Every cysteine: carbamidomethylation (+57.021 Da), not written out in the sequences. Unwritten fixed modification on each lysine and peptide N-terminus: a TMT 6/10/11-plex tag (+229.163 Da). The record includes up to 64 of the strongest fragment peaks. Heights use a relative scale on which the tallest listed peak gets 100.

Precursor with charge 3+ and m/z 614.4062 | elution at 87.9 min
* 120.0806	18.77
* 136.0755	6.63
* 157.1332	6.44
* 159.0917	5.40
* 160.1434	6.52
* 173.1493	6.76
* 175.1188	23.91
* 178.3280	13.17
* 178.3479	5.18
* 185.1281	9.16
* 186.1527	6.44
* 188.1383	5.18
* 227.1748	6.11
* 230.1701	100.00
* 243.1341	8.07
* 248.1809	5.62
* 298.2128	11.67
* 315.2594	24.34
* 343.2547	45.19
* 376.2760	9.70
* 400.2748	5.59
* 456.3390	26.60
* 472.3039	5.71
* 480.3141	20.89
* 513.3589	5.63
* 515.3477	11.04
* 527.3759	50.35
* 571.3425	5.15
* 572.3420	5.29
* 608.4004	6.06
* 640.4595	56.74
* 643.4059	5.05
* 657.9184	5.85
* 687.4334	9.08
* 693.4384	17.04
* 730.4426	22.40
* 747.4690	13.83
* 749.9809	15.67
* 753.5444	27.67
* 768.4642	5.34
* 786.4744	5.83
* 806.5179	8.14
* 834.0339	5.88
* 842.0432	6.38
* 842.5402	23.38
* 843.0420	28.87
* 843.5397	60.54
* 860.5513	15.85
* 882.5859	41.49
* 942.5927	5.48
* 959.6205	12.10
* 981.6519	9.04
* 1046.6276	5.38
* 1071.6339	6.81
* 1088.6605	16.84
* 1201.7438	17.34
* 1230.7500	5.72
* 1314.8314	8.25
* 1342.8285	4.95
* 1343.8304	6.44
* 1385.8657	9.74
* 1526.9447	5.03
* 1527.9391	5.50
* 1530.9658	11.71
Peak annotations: [(175.1188, "y1"), (747.4690, "y4"), (860.5513, "y5"), (959.6205, "y6"), (480.3141, "y6++"), (1088.6605, "y7"), (1201.7438, "y8"), (1314.8314, "y9"), (657.9184, "y9++"), (1385.8657, "y10"), (693.4384, "y10++"), (749.9809, "y11++"), (343.2547, "b1"), (456.3390, "b2"), (527.3759, "b3"), (640.4595, "b4"), (753.5444, "b5"), (882.5859, "b6"), (981.6519, "b7"), (515.3477, "y2-NH3"), (643.4059, "y3-NH3"), (730.4426, "y4-NH3"), (842.5402, "y5-H2O"), (942.5927, "y6-NH3"), (1071.6339, "y7-NH3"), (315.2594, "a1"), (608.4004, "parent-H2O+++"), (157.1332, "IA-CO internal"), (185.1281, "IA internal"), (227.1748, "LL internal"), (243.1341, "LE internal"), (298.2128, "IAL internal"), (230.1701, "whole tag")]
Peptide: LIALLEVLSQKR
Estimated confidence: high
Monoisotopic mass: 1840.1915 Da; Error: +2.8 ppm; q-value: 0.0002; Neutral mass: 1840.197 Da; Order taken from the database: S9-K11

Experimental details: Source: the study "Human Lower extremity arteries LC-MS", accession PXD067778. The analysed material came from Homo sapiens. Conditions of this sample: material: lower extremity artery. The sample was digested using trypsin. Spectra were acquired by HCD fragmentation; the instrument was TripleTOF 5600.